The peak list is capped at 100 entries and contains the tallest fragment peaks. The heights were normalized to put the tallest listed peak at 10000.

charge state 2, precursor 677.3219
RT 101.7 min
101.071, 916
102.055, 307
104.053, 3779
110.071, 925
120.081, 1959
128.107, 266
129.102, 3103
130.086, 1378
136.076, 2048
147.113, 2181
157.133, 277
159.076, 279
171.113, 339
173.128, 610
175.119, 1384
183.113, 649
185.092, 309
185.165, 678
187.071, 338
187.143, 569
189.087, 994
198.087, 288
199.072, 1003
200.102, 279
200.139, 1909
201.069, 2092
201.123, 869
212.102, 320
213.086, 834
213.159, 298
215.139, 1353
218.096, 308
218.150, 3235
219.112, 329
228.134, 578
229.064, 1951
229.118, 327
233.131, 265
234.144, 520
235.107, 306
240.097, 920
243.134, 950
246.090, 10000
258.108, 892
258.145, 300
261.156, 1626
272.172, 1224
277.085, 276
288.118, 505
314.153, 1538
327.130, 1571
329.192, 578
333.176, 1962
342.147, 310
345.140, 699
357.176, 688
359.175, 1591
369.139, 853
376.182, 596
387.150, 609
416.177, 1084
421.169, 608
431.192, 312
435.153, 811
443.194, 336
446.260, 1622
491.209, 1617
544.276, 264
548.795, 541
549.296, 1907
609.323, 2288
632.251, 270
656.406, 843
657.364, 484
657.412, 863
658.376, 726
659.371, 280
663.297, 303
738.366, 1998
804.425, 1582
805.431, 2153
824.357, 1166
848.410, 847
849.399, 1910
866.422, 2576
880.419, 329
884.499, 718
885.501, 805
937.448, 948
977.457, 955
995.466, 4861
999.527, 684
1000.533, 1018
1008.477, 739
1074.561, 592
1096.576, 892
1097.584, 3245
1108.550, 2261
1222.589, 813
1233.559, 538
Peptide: MNIEQEYLDAK
P(correct): 0.99
Elemental formula: C58H92N14O21S
Calculated monoisotopic mass: 1352.6282 Da
Explained intensity: 56%
Bonds covered: 10 of 10
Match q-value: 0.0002
Neutral mass: 1352.629 Da
Explained peaks: 101.07: imm(Q) | 102.06: imm(E) | 104.05: imm(M) | 129.10: y1-H2O | 130.09: y1-NH3 | 136.08: imm(Y) | 147.11: y1 | 159.08: internal DA-CO | 187.07: internal DA | 200.14: y2-H2O | 201.12: y2-NH3 | 215.14: internal IE-CO | 218.10: a2 | 218.15: y2 | 228.13: internal NI | 229.06: b2-NH3 | 229.12: internal LD | 240.10: internal EQ-H2O | 243.13: internal IE | 246.09: b2 | 258.11: internal EQ | 333.18: y3 | 342.15: b3-NH3 | 357.18: internal NIE | 359.18: b3 | 369.14: internal EQE-H2O | 387.15: internal EQE | 421.17: internal QEY | 446.26: y4 | 609.32: y5 | 738.37: y6 | 848.41: y7-H2O | 849.40: y7-NH3 | 866.42: y7 | 977.46: y8-H2O | 995.47: y8 | 1108.55: y9 | 1222.59: y10

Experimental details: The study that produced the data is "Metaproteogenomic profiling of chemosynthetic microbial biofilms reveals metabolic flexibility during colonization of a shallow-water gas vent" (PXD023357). Conditions of this sample: organism: microbial mat metagenome (Epsilon- and Gammaproteobacteria); material: filamentous microbial biofilm; setting: shallow-water marine gas vent, about 3 m depth; extract: total protein, Laemmli buffer and urea, in-gel trypsin digest; method: label-free nanoLC-MS/MS, C18, Q Exactive HF, data-dependent acquisition. Protein digestion was performed with trypsin.